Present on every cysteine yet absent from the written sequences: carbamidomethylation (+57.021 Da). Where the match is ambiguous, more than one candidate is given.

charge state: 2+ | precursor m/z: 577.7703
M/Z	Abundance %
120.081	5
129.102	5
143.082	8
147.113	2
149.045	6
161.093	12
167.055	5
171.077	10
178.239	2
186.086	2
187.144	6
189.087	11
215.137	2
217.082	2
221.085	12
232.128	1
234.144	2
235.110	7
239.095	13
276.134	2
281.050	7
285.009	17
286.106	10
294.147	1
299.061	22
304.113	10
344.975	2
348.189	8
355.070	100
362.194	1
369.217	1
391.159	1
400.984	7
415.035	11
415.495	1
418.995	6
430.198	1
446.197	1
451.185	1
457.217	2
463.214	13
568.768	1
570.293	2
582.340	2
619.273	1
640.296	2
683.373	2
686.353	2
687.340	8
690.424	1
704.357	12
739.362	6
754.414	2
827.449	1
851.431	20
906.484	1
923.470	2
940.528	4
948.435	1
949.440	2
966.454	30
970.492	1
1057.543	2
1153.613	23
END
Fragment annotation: 966.454 y8 | 851.431 y7 | 463.214 y4 | 161.093 a2 | 704.357 y6 | 189.087 b2 | 171.077 b2-H2O | 304.113 b3 | 286.106 b3-H2O | 687.340 y6-NH3 | 348.189 y3 | 120.081 F immonium | 129.102 y1-H2O | 147.113 y1 | 234.144 y2 | 686.353 y6-H2O | 949.440 y8-NH3 | 568.768 p-H2O++ | 451.185 b4 | 391.159 internal DFQ | 948.435 y8-H2O
Possible peptides:
1. STDFQLDNSK (prob. 0.99)
Modifications: none; Formula: C48H75N13O20; Calculated mass: 1153.5251 Da; Matched intensity: 36%; Bond coverage: 7 of 9; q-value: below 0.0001; Neutral mass: 1153.526 Da

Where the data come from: Organisms in this study: Spodoptera frugiperda and Trichoplusia ni. Sample details: strain: High Five; material: cells; extract: tryptic peptides, high pH reversed-phase prefractionated; method: MaxQuant Andromeda peak list, HCD FTMS. Cleaved with trypsin. Note that fragments of known charge are reported as if singly charged.